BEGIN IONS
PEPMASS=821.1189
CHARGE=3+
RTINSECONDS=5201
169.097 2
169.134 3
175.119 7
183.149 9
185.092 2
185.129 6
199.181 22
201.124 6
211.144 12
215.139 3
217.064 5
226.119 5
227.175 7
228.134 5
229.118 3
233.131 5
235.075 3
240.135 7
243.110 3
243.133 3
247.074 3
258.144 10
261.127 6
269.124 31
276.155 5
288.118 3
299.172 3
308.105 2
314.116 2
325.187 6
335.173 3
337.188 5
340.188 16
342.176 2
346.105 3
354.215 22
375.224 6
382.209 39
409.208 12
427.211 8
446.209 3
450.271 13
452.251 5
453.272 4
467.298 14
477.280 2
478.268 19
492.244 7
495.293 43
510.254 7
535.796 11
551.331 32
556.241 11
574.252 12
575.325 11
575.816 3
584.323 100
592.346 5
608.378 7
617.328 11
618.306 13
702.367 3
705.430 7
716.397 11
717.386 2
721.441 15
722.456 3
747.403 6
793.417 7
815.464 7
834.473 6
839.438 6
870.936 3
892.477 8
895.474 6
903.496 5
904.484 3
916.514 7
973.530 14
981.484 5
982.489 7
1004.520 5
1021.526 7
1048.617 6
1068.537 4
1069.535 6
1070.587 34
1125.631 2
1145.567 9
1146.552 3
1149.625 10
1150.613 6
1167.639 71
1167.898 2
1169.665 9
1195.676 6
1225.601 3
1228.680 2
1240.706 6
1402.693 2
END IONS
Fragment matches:
| m/z | ion |
|---|---|
| 276.155 | y2 |
| 375.224 | y3 |
| 617.328 | y5 |
| 716.397 | y6 |
| 815.464 | y7 |
| 916.514 | y8 |
| 973.530 | y9 |
| 1070.587 | y10 |
| 535.796 | y10++ |
| 1167.639 | y11 |
| 584.323 | y11++ |
| 227.175 | b2 |
| 495.293 | b5 |
| 608.378 | b6 |
| 258.144 | y2-H2O |
| 1149.625 | y11-H2O |
| 1150.613 | y11-NH3 |
| 477.280 | b5-H2O |
| 478.268 | b5-NH3 |
| 199.181 | a2 |
| 467.298 | a5 |
| 183.149 | internal IP-CO |
| 201.124 | internal TV |
| 211.144 | internal IP |
| 215.139 | internal LE-CO |
| 217.064 | internal SM[Oxidation]-H2O |
| 228.134 | internal NI |
| 229.118 | internal VE |
| 235.075 | internal SM[Oxidation] |
| 243.110 | internal NQ |
| 243.133 | internal LE |
| 269.124 | internal PGN |
| 340.188 | internal PLE |
| 342.176 | internal VNQ |
| 382.209 | internal IPGN |
| 452.251 | internal PPGTV |
| 453.272 | internal LPLE |
| 574.252 | internal PLESM[Oxidation] |
| 592.346 | internal PGNILP |
ID: LIPGNILPLESM[Oxidation]PPGTVVNQVEK
Chance of being right: 0.90
Competing matches: LIPGNILP[Oxidation]LESMPPGTVVNQVEK - 0.05
Mass error: +2.1 ppm | Share of listed intensity explained: 61% | Bond coverage: 12 of 22 | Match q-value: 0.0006 | Protein: Ribosomal protein L2 C-terminal domain-containing protein (PANT1444_LOCUS7450, A0A7S0EFU0) | Protein positions: 103-125 | Taxon: Phaeocystis antarctica | Measured neutral mass: 2460.335 Da | Specificity: one end was not made by the enzyme | Order not fixed by the main ion series: P3-N5, L7-M12, N19-Q20, E22-K23

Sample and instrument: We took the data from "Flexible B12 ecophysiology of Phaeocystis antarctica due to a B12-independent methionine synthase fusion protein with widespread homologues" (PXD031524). The analysed material came from Phaeocystis antarctica. Enzyme: trypsin. The instrument was Q Exactive.